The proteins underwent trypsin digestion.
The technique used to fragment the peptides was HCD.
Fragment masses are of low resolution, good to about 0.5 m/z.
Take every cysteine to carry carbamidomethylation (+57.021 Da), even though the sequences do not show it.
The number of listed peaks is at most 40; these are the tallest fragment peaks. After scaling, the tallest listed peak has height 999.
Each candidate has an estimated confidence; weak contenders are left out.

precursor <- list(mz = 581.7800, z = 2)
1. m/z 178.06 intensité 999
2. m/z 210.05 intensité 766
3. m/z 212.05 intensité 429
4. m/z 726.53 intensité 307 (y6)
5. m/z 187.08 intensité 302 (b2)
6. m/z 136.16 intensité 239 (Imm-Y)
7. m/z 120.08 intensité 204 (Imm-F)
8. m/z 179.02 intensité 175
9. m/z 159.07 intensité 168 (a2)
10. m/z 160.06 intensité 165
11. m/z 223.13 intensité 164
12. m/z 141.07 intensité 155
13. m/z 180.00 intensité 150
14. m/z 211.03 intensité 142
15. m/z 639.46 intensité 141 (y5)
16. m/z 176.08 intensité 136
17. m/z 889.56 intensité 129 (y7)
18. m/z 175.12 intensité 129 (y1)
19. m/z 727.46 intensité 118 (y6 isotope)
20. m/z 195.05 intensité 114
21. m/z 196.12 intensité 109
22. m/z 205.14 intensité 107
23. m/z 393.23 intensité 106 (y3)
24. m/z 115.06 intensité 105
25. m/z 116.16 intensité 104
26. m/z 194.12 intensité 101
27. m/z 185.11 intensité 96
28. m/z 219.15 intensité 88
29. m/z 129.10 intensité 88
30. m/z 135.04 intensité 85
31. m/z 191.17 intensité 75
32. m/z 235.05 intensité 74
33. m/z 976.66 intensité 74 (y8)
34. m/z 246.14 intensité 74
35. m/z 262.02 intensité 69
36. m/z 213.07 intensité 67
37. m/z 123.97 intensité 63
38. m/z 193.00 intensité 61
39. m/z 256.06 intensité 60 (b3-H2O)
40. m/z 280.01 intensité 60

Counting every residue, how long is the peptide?
It has 10 residues.

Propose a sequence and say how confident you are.
ADSYSFVFAR
Estimated probability: 99%

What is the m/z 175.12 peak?
The peak at m/z 175.12 belongs to y1, i.e. the last residue (R), charge 1+.

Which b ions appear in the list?
b2.